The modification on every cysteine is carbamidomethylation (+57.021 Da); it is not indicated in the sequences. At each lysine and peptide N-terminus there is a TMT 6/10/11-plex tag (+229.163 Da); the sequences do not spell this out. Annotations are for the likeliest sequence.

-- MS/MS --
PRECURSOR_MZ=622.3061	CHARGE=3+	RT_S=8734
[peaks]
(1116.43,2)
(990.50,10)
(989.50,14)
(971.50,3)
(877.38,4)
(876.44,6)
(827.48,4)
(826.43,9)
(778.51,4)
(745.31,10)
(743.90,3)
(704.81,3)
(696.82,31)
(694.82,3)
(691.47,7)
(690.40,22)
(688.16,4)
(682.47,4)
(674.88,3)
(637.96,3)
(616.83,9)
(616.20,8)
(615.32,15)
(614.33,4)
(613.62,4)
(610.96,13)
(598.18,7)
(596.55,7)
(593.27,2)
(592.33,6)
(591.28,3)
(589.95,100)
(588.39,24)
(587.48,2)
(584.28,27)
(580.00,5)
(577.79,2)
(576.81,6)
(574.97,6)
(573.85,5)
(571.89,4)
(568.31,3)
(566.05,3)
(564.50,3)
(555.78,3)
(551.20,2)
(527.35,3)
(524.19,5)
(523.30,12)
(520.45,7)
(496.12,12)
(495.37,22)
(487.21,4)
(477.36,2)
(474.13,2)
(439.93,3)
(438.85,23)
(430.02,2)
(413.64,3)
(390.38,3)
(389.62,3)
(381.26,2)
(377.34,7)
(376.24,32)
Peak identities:
376.24 y1 +K
523.30 y2 +F
690.40 y3 +S[+79.9663]
876.44 y4 +W
438.85 y4²⁺
487.21 b2 +EQ
615.32 b3 +Q
826.43 b5 +PN
989.50 b6 +Y
495.37 b6²⁺
588.39 b7²⁺ +W
592.33 y3-H3PO4
778.51 y4-H3PO4
576.81 y7-H3PO4²⁺
704.81 y9-H3PO4²⁺
971.50 b6-H2O
696.82 b9-H3PO4²⁺
589.95 p-H3PO4³⁺
377.34 y1+i
524.19 y2+i
593.27 y3-H3PO4+i
616.20 b3+i
691.47 y3+i
827.48 b5+i
990.50 b6+i
Likeliest peptide: EQQPNYWS[+79.9663]FK
Confidence: 99%
Calculated monoisotopic mass: 1863.8962 Da
Precursor error: +0.1 ppm
Protein: SRC kinase signaling inhibitor 1 (Srcin1, A0A571BG39)
Position in protein: 107-116
Protein's organism: Mus musculus

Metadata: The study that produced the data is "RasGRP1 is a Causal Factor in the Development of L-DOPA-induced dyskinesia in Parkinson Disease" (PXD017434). The sample is from Mus musculus. Sample conditions: material: striatum; treatment: L-DOPA; extract: phosphopeptide enrichment (Fe-NTA). Digestion enzyme: trypsin. The peptide ions were fragmented by CID; the mass spectrometer was Orbitrap Fusion. Fragment masses are of low resolution, good to about 0.5 m/z.